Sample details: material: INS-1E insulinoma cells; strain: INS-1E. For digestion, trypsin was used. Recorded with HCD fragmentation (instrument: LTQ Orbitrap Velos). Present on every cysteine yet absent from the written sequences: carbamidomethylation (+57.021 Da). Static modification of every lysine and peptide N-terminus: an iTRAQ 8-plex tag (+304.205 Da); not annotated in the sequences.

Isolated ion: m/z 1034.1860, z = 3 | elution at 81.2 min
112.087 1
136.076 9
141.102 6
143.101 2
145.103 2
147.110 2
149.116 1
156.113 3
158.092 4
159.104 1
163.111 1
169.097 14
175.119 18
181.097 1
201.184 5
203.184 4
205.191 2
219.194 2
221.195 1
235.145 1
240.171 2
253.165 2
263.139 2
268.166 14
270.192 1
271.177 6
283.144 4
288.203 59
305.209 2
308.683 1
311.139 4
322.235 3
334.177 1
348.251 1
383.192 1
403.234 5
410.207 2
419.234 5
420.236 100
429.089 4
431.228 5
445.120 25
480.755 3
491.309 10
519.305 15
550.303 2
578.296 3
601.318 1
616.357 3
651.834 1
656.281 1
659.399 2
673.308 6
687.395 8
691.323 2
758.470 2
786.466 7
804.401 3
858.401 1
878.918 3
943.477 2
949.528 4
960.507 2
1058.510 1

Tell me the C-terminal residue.
R, arginine.

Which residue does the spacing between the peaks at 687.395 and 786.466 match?
The observed gap, 99.071, agrees with the residue mass of valine (V), 99.068.

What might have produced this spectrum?
DVPAVYFVM(+15.99)PTEENIDRLCQDLR, confident

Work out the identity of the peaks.
imm R-NH3	112.087
imm Y	136.076
int PA-CO	141.102
y1-NH3	158.092
int PA	169.097
y1	175.119
int VY-CO	235.145
int VY	263.139
int VPA	268.166
y2-H2O	270.192
y2-NH3	271.177
int YF-CO	283.144
y2	288.203
intact tag	305.209
int YF	311.139
int AVY	334.177
y3	403.234
int VYF	410.207
b1	420.236
int PAVY	431.228
y7++	480.755
a2	491.309
b2	519.305
int PAVYF	578.296
b3	616.357
y10++	651.834
a4	659.399
y5-H2O	673.308
b4	687.395
y5	691.323
a5	758.470
b5	786.466
y6	804.401
y7-NH3	943.477
b6	949.528
y7	960.507
y8-NH3	1058.510

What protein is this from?
Sec1 family domain-containing protein 1 (Scfd1, Q62991, Rattus norvegicus), residues 80 to 102.

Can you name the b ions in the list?
b1, b2, b3, b4, b5 and b6.

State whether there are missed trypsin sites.
The peptide has 1, after R17.

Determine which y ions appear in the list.
y1, y2, y3, y5, y6, y7 and y10.